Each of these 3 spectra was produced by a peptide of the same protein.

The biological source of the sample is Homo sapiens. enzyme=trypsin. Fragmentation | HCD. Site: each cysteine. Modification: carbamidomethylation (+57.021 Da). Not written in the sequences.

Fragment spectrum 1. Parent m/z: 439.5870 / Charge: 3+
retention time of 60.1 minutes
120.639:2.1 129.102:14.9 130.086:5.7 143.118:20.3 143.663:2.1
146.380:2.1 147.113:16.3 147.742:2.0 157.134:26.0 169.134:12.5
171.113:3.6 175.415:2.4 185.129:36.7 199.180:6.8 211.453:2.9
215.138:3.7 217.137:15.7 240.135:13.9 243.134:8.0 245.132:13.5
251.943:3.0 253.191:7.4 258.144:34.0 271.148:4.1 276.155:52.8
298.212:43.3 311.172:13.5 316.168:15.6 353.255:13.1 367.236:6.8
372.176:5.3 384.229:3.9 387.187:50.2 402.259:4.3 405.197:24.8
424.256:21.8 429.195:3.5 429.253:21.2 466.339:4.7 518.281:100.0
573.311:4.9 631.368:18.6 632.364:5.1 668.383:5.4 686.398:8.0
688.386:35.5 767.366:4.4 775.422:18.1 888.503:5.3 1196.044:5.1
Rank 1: LALMLSGLIEEK
Conf.: firm, 99%
Peak assignments: 129.102 = y1-H2O; 130.086 = y1-NH3; 143.118 = GL-CO internal; 147.113 = y1; 157.134 = a2; 171.113 = GL internal; 185.129 = b2; 215.138 = IE-CO internal; 217.137 = LM-CO internal; 243.134 = IE internal; 245.132 = LM internal; 258.144 = y2-H2O; 276.155 = y2; 298.212 = b3; 316.168 = ALM internal; 372.176 = IEE internal; 387.187 = y3-H2O; 405.197 = y3; 429.253 = b4; 518.281 = y4; 631.368 = y5; 668.383 = b7-H2O; 688.386 = y6; 775.422 = y7; 888.503 = y8

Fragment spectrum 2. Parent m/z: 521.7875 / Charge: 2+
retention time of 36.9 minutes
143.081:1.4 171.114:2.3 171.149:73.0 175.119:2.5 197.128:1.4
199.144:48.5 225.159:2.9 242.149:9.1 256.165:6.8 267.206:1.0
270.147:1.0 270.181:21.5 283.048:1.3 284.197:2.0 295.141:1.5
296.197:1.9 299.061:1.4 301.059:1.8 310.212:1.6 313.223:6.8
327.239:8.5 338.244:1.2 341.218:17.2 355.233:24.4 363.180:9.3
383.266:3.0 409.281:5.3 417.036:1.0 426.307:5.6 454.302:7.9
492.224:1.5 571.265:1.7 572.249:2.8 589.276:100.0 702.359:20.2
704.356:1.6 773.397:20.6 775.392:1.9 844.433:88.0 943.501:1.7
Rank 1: VVAALPEGMR
Conf.: firm, 99%
Peak assignments: 143.081 = AA internal; 171.114 = VA internal; 171.149 = a2; 175.119 = y1; 199.144 = b2; 242.149 = VAA internal; 256.165 = AAL internal; 270.181 = b3; 295.141 = y5^2; 313.223 = a4; 341.218 = b4; 355.233 = VAAL internal; 363.180 = y3; 426.307 = a5; 454.302 = b5; 492.224 = y4; 571.265 = y5-H2O; 572.249 = y5-NH3; 589.276 = y5; 702.359 = y6; 773.397 = y7; 844.433 = y8; 943.501 = y9

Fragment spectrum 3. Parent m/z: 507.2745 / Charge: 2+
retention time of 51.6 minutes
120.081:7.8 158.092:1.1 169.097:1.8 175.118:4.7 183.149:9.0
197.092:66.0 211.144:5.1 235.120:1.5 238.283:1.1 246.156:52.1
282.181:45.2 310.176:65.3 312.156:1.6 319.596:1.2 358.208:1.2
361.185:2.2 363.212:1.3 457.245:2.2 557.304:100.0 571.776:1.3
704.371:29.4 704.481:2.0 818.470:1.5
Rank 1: [Acetyl]-GPLFPVDAR
Conf.: firm, 99%
Peak assignments: 120.081 = imm(F); 158.092 = y1-NH3; 169.097 = a2; 175.118 = y1; 183.149 = PL-CO internal; 197.092 = b2; 211.144 = PL internal; 246.156 = y2; 282.181 = a3; 310.176 = b3; 312.156 = PVD internal; 361.185 = y3; 457.245 = b4; 557.304 = y5; 704.371 = y6

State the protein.
Melanoma inhibitory activity protein 2 (MIA2, Q96PC5).

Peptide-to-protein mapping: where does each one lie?
VVAALPEGMR (630-639), LALMLSGLIEEK (686-697), GPLFPVDAR (1309-1317).

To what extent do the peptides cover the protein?
2%, that is 31 of 1412 residues.